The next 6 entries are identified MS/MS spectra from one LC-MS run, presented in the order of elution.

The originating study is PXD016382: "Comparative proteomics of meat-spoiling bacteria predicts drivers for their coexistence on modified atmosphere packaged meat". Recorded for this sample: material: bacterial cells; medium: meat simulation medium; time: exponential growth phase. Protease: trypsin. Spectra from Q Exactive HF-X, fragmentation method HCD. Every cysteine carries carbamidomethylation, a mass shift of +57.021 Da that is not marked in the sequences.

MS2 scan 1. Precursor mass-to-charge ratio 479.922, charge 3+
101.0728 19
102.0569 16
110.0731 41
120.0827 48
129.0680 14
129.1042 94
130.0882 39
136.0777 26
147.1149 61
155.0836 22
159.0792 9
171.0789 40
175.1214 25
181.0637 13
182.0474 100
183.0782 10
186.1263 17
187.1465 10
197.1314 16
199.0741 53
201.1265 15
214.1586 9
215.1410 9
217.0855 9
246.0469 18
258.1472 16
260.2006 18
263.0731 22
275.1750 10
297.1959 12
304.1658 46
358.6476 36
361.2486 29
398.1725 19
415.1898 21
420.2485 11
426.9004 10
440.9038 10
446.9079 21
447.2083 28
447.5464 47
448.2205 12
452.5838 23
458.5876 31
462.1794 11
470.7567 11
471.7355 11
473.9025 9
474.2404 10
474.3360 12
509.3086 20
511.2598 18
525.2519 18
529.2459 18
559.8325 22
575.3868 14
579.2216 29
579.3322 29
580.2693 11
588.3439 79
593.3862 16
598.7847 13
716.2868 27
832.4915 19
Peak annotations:
m/z 147.1149: y1
m/z 260.2006: y2
m/z 361.2486: y3
m/z 474.3360: y4
m/z 575.3868: y5
m/z 832.4915: y7
m/z 509.3086: y9^2
m/z 559.8325: y10^2
m/z 588.3439: y11^2
m/z 263.0731: b2
m/z 129.1042: y1-H2O
m/z 130.0882: y1-NH3
m/z 199.0741: b2-CH4SO
m/z 458.5876: p-CH4SO^3
m/z 474.2404: p-NH3^3
m/z 101.0728: imm. Q
m/z 102.0569: imm. E
Likeliest peptide: DM(+15.99)GTGKEQTITIK
Certainty: firm
PTMs: oxidation on M2
Formula: C59H104N16O23S
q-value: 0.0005

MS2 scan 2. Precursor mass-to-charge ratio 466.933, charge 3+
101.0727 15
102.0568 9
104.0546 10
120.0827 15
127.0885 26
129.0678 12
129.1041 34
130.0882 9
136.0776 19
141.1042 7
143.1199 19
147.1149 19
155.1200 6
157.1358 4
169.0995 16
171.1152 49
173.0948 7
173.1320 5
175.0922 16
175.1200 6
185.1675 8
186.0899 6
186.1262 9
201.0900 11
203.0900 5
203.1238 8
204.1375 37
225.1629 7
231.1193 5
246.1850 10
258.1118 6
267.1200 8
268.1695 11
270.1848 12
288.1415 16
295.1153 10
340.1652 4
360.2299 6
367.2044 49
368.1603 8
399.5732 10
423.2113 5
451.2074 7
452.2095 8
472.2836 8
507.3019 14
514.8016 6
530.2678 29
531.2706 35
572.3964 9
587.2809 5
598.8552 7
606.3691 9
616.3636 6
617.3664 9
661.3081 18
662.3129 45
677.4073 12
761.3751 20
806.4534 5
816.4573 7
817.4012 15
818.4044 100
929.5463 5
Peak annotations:
m/z 147.1149: y1
m/z 246.1850: y2
m/z 472.2836: y4
m/z 816.4573: y7
m/z 929.5463: y8
m/z 598.8552: y11^2
m/z 399.5732: y11^3
m/z 203.0900: b2
m/z 129.1041: y1-H2O
m/z 130.0882: y1-NH3
m/z 175.0922: a2
m/z 102.0568: imm. E
m/z 104.0546: imm. M
Likeliest peptide: AMPAVLSEKPEVK
Certainty: good
PTMs: none
Formula: C62H107N15O19S
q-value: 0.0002
Probably mixed in: GAEAVFNVK (2+), giving b2 129.0678, b3 258.1118, y3 360.2299, y4 507.3019, y5 606.3691, y6 677.4073, y7 806.4534

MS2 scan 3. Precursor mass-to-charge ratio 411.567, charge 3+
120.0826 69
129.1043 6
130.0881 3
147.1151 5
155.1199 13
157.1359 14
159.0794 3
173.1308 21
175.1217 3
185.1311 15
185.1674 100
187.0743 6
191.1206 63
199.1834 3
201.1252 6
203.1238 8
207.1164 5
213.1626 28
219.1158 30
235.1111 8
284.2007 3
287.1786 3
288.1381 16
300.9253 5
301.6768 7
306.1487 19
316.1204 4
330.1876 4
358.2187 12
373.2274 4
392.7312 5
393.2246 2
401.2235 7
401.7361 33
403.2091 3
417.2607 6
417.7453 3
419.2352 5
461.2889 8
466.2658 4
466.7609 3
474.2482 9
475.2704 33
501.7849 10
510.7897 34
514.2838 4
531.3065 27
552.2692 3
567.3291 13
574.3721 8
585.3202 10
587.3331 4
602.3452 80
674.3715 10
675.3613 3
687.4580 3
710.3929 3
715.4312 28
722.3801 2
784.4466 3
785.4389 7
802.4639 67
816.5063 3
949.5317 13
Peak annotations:
m/z 175.1217: y1
m/z 461.2889: y4
m/z 574.3721: y5
m/z 687.4580: y6
m/z 816.5063: y7
m/z 501.7849: y9^2
m/z 288.1381: b3
m/z 203.1238: a2
Likeliest peptide: VMGEELLTGKR
Certainty: good
PTMs: none
Formula: C52H93N15O17S
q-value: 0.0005
Probably mixed in: VLAFSIANNRK (3+), giving y1 147.1151, b2 213.1626, b3 284.2007, y3 417.2607, y4 531.3065, y5 602.3452, y6 715.4312, y7 802.4639, y8 949.5317

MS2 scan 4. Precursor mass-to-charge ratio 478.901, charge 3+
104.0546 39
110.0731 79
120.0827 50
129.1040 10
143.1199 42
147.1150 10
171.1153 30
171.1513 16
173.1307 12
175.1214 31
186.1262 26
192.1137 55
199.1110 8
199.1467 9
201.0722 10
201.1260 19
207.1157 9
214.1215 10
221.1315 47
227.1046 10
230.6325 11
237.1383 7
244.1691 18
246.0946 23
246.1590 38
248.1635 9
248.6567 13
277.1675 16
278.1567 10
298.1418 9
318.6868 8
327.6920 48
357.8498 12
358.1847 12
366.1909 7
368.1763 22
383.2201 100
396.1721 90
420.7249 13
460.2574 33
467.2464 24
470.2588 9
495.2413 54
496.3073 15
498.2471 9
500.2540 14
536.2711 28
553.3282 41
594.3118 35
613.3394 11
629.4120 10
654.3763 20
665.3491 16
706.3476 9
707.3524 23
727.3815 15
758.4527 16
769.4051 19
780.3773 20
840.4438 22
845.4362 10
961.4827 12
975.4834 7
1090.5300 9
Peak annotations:
m/z 147.1150: y1
m/z 248.1635: y2
m/z 500.2540: y4
m/z 613.3394: y5
m/z 727.3815: y6
m/z 961.4827: y8
m/z 1090.5300: y9
m/z 246.0946: b2
m/z 129.1040: y1-H2O
m/z 104.0546: imm. M
m/z 110.0731: imm. H
m/z 120.0827: imm. F
Likeliest peptide: MNVESFNLDHTK
Certainty: firm
PTMs: none
Formula: C61H95N17O21S
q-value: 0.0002

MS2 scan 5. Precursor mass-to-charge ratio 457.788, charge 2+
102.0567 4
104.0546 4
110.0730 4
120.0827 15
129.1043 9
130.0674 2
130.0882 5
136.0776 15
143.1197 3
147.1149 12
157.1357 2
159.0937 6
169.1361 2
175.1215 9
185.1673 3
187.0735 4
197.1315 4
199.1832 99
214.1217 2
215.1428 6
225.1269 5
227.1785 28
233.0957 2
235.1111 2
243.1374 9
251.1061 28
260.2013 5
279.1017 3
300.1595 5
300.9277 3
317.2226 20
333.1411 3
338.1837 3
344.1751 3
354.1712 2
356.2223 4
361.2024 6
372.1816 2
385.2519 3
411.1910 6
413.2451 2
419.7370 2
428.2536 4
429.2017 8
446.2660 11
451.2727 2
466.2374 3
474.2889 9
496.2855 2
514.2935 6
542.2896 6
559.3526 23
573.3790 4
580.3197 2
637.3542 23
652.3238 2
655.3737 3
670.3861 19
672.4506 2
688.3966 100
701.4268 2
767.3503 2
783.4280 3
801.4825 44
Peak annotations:
m/z 147.1149: y1
m/z 260.2013: y2
m/z 317.2226: y3
m/z 446.2660: y4
m/z 559.3526: y5
m/z 688.3966: y6
m/z 801.4825: y7
m/z 227.1785: b2
m/z 356.2223: b3
m/z 655.3737: b6
m/z 129.1043: y1-H2O
m/z 130.0882: y1-NH3
m/z 428.2536: y4-H2O
m/z 670.3861: y6-H2O
m/z 199.1832: a2
m/z 187.0735: internal EG
m/z 215.1428: internal LE-CO
m/z 225.1269: internal LE-H2O
m/z 243.1374: internal LE
m/z 300.1595: internal LEG
m/z 354.1712: internal ELE-H2O
m/z 372.1816: internal ELE
m/z 413.2451: internal LEGI
m/z 429.2017: internal ELEG
m/z 102.0567: imm. E
Likeliest peptide: LLELEGIK
Certainty: firm
PTMs: none
Formula: C42H75N9O13
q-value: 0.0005

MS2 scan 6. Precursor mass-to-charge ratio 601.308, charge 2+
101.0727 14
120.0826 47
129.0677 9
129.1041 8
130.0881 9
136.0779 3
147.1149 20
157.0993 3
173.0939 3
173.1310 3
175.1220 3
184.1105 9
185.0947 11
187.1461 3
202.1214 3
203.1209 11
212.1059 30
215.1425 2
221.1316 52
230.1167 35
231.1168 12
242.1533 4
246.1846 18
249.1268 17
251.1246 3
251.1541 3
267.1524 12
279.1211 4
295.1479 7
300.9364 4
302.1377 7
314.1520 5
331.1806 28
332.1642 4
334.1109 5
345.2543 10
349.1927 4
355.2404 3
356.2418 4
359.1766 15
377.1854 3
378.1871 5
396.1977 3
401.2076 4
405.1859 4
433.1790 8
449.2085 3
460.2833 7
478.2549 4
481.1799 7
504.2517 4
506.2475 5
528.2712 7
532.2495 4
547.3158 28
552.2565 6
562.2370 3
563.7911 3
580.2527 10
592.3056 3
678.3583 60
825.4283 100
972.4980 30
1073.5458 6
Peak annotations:
m/z 147.1149: y1
m/z 246.1846: y2
m/z 345.2543: y3
m/z 460.2833: y4
m/z 547.3158: y5
m/z 678.3583: y6
m/z 825.4283: y7
m/z 972.4980: y8
m/z 1073.5458: y9
m/z 129.0677: b2
m/z 230.1167: b3
m/z 377.1854: b4
m/z 129.1041: y1-H2O
m/z 130.0881: y1-NH3
m/z 528.2712: y9-H2O^2
m/z 563.7911: y10-H2O^2
m/z 212.1059: b3-H2O
m/z 359.1766: b4-H2O
m/z 506.2475: b5-H2O
m/z 101.0727: a2
m/z 202.1214: a3
m/z 349.1927: a4
m/z 592.3056: p-H2O^2
m/z 173.0939: internal AT
m/z 221.1316: internal TF-CO
m/z 231.1168: internal TF-H2O
m/z 249.1268: internal TF
m/z 251.1246: internal FM-CO
m/z 267.1524: internal FF-CO
m/z 279.1211: internal FM
m/z 295.1479: internal FF
m/z 302.1377: internal SDV
m/z 334.1109: internal MSD
m/z 378.1871: internal TFF-H2O
m/z 396.1977: internal TFF
m/z 401.2076: internal SDVV
m/z 433.1790: internal MSDV
m/z 481.1799: internal FMSD
m/z 120.0826: imm. F
Likeliest peptide: GATFFMSDVVK
Certainty: firm
PTMs: none
Formula: C55H84N12O16S
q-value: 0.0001